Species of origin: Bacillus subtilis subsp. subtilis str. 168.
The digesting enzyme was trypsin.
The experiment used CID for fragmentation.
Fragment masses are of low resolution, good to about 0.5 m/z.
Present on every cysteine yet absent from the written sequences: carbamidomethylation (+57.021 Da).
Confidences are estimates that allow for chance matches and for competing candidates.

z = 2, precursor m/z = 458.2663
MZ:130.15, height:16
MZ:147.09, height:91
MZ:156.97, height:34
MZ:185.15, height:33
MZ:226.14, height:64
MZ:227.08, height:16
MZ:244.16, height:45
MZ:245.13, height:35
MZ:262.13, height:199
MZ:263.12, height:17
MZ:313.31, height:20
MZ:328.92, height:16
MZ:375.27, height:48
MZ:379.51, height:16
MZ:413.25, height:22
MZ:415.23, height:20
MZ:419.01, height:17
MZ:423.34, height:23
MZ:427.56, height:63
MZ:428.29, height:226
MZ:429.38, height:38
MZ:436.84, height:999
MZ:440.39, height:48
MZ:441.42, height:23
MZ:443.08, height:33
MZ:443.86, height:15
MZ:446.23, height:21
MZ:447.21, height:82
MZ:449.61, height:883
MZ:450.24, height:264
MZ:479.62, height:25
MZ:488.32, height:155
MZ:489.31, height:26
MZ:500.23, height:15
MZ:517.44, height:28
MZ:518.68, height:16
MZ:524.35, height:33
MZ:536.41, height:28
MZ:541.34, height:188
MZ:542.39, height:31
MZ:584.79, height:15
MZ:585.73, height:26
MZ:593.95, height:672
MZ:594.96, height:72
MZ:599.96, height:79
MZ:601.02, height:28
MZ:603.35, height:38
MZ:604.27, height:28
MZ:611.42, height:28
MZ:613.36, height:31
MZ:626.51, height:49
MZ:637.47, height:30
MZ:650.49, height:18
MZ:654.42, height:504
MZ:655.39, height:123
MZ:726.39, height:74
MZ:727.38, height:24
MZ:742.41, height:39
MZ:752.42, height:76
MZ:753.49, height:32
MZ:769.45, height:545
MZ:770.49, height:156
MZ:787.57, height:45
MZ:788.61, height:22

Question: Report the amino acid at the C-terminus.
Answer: Lysine, symbol K.

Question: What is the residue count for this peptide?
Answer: Its length is 7 residues.

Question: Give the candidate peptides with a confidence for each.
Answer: [+43.0058]-IRDIIDK, 0.85; or another sequence or form, 0.15

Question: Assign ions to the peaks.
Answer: 147.09 = y1 | 262.13 = y2 | 375.27 = y3 | 488.32 = y4 | 603.35 = y5 | 313.31 = b2 | 428.29 = b3 | 541.34 = b4 | 654.42 = b5 | 769.45 = b6 | 244.16 = y2-H2O | 742.41 = y6-NH3 | 524.35 = b4-NH3 | 637.47 = b5-NH3 | 752.42 = b6-NH3 | 449.61 = p-H2O^2+ | 450.24 = p-NH3^2+ | 429.38 = b3 iso1 | 489.31 = y4 iso1 | 542.39 = b4 iso1 | 655.39 = b5 iso1 | 753.49 = b6-NH3 iso1 | 770.49 = b6 iso1

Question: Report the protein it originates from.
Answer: Small ribosomal subunit protein uS13 (rpsM, P20282), residues 56 to 62 (other genes whose proteins hold it: 2).